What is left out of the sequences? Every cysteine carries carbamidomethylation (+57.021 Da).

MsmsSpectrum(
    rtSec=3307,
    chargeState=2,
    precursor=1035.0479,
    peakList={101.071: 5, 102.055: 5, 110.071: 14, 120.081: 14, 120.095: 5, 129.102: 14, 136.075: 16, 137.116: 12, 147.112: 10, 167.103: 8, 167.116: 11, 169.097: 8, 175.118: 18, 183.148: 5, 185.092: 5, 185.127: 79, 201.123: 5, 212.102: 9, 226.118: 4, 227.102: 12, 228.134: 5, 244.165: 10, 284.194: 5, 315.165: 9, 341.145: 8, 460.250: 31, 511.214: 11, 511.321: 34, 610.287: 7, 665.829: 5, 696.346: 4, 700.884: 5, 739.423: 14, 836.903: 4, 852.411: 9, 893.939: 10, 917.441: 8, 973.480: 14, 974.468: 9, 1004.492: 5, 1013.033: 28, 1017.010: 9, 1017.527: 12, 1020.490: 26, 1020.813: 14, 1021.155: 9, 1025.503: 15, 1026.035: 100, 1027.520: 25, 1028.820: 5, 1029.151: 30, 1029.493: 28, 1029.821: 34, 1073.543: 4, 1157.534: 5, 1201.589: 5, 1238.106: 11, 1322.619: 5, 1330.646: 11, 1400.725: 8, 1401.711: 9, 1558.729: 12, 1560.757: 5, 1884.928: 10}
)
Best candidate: R(+10)TGLFSATQTQEVENLVR(+10)
P(correct): 85%
PTMs: a heavy SILAC label on R1 and a heavy SILAC label on R18
Calculated mass: 2068.0816 Da
Explained intensity: 36%
Bond coverage: 7 of 17
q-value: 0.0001
Protein's organism: Homo sapiens
Neutral mass: 2068.081 Da
Labelled peaks: imm Q at 101.071 | imm E at 102.055 | imm F at 120.081 | y1-H2O at 167.116 | y1 at 185.127 | y2 at 284.194 | y4 at 511.321 | b12++ at 665.829 | y6 at 739.423 | b15++ at 836.903 | precursor-H2O++ at 1026.035 | b10 at 1073.543 | b11 at 1201.589 | b12 at 1330.646 | b14 at 1558.729 | b17 at 1884.928

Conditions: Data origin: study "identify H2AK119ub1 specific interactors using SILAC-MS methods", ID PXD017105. Derived from Homo sapiens. Cleavage enzyme: trypsin. Data were collected with HCD fragmentation on Q Exactive.